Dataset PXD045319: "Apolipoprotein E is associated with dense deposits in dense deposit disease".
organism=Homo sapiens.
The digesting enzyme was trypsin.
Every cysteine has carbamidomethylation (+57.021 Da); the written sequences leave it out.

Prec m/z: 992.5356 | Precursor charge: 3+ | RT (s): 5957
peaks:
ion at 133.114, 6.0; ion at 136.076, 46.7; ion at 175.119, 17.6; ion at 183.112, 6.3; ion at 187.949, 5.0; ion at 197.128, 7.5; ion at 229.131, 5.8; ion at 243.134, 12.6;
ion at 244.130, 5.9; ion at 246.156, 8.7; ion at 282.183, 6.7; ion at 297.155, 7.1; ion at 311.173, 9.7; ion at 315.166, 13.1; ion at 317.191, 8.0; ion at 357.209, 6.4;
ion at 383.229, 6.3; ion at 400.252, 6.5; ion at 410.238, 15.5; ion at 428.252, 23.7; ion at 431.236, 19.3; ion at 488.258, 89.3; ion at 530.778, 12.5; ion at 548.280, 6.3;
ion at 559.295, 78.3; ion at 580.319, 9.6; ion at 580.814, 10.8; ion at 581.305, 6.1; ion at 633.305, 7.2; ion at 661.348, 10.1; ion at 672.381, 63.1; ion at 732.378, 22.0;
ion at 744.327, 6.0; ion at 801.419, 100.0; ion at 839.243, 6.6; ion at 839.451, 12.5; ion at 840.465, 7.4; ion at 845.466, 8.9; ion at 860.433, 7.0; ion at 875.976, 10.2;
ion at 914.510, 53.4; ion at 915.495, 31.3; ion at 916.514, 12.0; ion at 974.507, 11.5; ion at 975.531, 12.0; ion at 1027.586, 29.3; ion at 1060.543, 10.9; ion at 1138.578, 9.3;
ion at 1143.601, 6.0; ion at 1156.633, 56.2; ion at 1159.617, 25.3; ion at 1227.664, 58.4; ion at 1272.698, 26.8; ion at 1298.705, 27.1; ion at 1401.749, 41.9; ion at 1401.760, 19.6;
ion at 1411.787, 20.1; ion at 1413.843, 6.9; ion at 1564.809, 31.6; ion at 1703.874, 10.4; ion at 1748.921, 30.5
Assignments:
y1: 175.119
y2: 246.156
y3: 317.191
y4: 431.236
y5: 488.258
y6: 559.295
y7: 672.381
y8: 801.419
y9: 914.510
y10: 1027.586
y11: 1156.633
y12: 1227.664
y13: 1298.705
y14: 1411.787
y16: 1703.874
b4: 357.209
b5: 428.252
b11: 1060.543
b12: 1159.617
b13: 1272.698
b14: 1401.749
b15: 1564.809
b17: 1748.921
y2-NH3: 229.131
b2-H2O: 183.112
b3-H2O: 282.183
b5-H2O: 410.238
a5: 400.252
int(PV): 197.128
int(IE): 243.134
int(SVG): 244.130
int(SVGA): 315.166
int(PVYMAA): 633.305
immonium Y: 136.076
Leading candidate: ISVGAPVYMAAVIEYLAAEILELAGNAAR - 99%
Calculated monoisotopic mass: 2974.5838 Da | Precursor mass error: +0.4 ppm | Bond coverage: 20 of 28 | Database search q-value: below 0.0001 | Taxon: Homo sapiens